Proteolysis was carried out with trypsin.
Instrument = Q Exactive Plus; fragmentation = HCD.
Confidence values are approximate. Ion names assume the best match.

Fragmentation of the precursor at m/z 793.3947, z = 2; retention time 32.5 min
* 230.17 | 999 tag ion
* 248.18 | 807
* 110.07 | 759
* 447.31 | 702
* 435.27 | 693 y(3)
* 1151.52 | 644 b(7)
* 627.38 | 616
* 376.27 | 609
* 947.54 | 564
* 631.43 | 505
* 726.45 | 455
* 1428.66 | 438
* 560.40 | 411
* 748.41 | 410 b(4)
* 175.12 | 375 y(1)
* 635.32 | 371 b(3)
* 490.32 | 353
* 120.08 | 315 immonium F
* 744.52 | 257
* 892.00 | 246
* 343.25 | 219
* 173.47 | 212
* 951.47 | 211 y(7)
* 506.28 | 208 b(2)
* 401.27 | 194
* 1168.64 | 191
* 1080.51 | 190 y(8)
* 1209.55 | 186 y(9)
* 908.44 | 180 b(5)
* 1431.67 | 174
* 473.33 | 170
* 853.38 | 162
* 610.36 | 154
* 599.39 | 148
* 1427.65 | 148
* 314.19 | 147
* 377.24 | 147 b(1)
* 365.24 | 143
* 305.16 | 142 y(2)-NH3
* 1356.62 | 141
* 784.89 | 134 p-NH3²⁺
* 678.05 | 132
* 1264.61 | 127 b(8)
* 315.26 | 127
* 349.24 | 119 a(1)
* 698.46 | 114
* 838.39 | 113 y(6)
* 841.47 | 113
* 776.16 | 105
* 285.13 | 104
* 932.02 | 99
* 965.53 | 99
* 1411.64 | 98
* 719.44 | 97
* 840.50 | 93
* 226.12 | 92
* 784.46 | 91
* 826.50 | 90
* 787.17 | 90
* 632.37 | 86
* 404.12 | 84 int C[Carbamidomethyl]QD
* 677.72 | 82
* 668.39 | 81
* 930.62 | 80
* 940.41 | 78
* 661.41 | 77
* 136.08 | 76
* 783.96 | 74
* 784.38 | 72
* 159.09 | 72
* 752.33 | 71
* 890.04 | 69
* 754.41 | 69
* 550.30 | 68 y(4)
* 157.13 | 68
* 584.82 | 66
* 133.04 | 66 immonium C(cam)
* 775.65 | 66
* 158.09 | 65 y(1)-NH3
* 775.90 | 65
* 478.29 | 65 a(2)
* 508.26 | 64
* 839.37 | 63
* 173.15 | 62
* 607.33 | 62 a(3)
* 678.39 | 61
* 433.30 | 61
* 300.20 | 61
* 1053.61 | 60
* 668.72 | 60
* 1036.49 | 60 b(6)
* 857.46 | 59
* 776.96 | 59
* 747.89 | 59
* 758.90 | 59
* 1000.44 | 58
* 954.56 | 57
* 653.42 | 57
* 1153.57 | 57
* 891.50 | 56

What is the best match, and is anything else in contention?
[TMT6plex]-FEELC[Carbamidomethyl]QDLFR (prob. 0.99)

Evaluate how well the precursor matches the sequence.
Using the theoretical m/z of 793.3977, one obtains an error of -3.8 ppm.

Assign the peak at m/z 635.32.
Assignment for m/z 635.32: b(3), i.e. the first 3 residues (FEE), charge 1+.